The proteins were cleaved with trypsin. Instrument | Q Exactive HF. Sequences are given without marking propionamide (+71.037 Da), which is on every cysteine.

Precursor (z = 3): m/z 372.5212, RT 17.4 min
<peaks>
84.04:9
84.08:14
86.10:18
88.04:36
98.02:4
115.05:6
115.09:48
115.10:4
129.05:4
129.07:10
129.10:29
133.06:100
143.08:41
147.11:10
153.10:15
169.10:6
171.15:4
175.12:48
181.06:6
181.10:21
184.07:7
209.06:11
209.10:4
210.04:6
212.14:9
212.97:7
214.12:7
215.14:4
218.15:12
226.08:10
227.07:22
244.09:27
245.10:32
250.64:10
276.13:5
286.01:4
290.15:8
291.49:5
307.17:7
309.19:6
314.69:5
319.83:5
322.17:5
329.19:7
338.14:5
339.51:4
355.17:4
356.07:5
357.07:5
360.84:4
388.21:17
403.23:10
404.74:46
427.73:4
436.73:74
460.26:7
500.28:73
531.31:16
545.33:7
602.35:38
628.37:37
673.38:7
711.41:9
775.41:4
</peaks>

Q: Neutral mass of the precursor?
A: The expression (m/z − 1.00728) × 3 evaluates to 1114.542 Da.

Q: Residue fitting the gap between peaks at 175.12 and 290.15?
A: A gap of 115.03 fits aspartate (D), residue mass 115.03.

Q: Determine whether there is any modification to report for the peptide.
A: Yes, the peptide is modified: oxidation on M4.

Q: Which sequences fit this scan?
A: DQPM[Oxidation]KPLDR
Estimated confidence: 0.99

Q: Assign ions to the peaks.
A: 175.12: y1, 290.15: y2, 403.23: y3, 500.28: y4, 250.64: y4++, 628.37: y5, 314.69: y5++, 775.41: y6, 388.21: y6++, 436.73: y7++, 291.49: y7+++, 244.09: b2, 711.41: y6-CH4SO, 404.74: y7-CH4SO++, 427.73: y7-H2O++, 226.08: b2-H2O, 227.07: b2-NH3, 88.04: a1, 84.04: imm. Q-NH3, 84.08: imm. K-NH3, 86.10: imm. L/I